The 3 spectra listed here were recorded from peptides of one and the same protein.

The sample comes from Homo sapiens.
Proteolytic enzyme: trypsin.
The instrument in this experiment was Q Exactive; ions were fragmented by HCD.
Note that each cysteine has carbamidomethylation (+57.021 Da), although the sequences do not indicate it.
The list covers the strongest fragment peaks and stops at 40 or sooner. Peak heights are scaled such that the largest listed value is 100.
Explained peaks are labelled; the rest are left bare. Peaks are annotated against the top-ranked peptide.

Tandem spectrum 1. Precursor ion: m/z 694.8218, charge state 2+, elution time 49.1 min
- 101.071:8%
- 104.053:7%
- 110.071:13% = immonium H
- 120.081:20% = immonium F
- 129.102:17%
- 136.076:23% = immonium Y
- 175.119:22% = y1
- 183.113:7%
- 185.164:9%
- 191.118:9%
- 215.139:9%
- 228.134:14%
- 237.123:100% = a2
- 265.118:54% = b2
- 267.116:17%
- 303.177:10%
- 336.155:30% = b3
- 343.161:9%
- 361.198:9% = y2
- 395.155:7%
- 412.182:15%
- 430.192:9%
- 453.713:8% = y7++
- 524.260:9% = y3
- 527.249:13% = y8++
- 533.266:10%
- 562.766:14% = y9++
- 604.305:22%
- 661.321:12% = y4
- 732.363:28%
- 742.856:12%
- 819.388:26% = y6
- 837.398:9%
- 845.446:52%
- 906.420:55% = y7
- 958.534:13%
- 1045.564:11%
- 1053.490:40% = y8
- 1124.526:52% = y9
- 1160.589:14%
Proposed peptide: TYAFSGTHYWR
Chance of being right: 99%
Competing matches: nothing close

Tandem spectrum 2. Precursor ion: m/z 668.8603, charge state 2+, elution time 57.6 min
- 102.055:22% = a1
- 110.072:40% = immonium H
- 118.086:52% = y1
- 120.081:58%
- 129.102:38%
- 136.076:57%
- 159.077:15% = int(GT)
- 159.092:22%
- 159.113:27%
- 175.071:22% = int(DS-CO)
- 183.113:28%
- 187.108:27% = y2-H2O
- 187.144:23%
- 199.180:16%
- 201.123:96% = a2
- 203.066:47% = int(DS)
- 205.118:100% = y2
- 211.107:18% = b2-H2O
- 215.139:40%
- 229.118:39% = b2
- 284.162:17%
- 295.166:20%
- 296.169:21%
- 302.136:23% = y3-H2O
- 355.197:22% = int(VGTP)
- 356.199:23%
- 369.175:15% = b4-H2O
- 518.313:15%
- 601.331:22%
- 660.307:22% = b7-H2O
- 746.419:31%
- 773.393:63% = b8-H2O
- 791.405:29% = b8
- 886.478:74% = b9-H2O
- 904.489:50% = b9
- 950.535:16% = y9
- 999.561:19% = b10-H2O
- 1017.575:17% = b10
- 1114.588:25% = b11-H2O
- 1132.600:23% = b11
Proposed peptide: EVGTPHGIILDSV
Chance of being right: 99%
Competing matches: nothing close

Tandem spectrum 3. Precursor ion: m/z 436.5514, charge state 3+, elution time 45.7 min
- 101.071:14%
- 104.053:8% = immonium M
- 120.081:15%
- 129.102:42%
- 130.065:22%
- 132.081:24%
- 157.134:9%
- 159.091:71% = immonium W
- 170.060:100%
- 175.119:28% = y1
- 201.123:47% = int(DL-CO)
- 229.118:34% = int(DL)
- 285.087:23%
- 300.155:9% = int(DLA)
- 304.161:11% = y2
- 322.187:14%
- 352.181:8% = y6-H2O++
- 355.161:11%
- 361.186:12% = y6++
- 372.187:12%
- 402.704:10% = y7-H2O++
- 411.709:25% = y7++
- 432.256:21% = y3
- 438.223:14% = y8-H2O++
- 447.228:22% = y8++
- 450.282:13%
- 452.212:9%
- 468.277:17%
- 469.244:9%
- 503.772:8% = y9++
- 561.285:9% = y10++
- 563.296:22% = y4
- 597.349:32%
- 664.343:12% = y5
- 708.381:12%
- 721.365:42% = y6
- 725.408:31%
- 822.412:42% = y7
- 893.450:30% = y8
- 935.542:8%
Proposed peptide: WDLATGTMKER
Chance of being right: 99%
Competing matches: nothing close

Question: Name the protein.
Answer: Hemopexin (HPX, P02790).

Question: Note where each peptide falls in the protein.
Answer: WDLATGTMKER (170-180), TYAFSGTHYWR (274-284), EVGTPHGIILDSV (348-360).

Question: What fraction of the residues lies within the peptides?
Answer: 8% of the sequence (35 out of 462 residues).